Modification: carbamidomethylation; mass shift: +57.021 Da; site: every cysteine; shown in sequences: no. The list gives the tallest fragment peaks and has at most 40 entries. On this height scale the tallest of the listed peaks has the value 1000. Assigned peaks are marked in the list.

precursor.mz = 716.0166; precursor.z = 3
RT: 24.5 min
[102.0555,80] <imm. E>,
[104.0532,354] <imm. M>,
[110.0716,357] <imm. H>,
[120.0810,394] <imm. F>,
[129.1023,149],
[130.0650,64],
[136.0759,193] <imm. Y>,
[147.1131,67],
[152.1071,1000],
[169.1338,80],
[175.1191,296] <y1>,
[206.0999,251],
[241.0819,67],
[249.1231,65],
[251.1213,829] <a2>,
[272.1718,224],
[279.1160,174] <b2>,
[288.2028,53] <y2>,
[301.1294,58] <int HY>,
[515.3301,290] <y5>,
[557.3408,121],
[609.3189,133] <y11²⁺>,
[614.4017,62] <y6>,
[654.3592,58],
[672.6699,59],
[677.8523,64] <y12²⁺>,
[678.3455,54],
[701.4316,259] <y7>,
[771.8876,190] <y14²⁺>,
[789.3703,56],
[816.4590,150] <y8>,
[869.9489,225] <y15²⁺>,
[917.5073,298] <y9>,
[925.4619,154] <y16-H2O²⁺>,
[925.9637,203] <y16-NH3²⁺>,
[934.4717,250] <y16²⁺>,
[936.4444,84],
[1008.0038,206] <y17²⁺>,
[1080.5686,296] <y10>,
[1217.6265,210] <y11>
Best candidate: MFEK(cr)STHHYTDSVGGILR - secure
Theoretical neutral mass: 2145.0313 Da
Bonds covered: 14 of 17
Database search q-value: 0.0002
From protein: Multidrug efflux pump subunit AcrB (acrB, P31224)
Taxon: Escherichia coli

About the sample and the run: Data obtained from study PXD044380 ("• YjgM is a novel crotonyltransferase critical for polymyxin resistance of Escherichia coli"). The analysed material came from Escherichia coli. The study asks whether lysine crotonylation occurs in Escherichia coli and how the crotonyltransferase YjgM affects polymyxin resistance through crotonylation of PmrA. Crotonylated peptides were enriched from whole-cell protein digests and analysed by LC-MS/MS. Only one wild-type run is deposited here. Sample conditions: material: whole-cell protein; genotype: wild type; extract: crotonyl-lysine peptide enrichment. Protease: trypsin. Acquisition: HCD on Q Exactive.